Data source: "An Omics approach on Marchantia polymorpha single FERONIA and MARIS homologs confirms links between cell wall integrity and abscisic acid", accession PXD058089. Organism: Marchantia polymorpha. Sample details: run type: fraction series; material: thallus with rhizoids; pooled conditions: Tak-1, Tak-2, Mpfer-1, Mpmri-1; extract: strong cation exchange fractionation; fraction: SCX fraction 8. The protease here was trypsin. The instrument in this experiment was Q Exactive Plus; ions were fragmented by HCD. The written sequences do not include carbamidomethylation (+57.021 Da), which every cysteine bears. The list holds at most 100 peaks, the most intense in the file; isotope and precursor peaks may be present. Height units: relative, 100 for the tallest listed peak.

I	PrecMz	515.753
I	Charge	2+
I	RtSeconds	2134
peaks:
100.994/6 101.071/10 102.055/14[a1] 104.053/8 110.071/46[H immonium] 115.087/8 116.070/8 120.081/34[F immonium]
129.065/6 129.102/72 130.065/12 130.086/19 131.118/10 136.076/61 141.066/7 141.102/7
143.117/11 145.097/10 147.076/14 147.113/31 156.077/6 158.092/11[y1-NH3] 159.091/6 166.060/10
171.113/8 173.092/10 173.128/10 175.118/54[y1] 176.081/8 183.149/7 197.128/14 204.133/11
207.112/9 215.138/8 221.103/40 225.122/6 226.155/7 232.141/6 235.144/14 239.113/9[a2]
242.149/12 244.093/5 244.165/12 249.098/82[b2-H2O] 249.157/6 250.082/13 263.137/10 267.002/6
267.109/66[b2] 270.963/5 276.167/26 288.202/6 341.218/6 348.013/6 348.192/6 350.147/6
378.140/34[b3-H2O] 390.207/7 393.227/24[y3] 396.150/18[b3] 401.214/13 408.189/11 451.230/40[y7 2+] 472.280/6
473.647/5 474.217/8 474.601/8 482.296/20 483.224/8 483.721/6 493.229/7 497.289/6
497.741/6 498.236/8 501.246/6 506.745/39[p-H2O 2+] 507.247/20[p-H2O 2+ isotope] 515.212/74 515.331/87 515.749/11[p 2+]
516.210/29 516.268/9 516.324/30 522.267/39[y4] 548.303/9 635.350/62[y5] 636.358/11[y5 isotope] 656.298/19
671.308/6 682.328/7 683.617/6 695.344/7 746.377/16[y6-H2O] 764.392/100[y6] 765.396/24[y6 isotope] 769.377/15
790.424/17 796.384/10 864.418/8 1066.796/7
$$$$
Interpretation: EHELEAFR - 99%
PTMs: none | Intensity explained: 41% | Bonds covered: 6 of 7 | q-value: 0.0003 | Protein: Uncharacterized protein (AXG93_1862s1210, A0A176W837) | Residues: 451-458 | Species: Marchantia polymorpha | Observed mass: 1029.491 Da | Residues the ladder does not order: A6-F7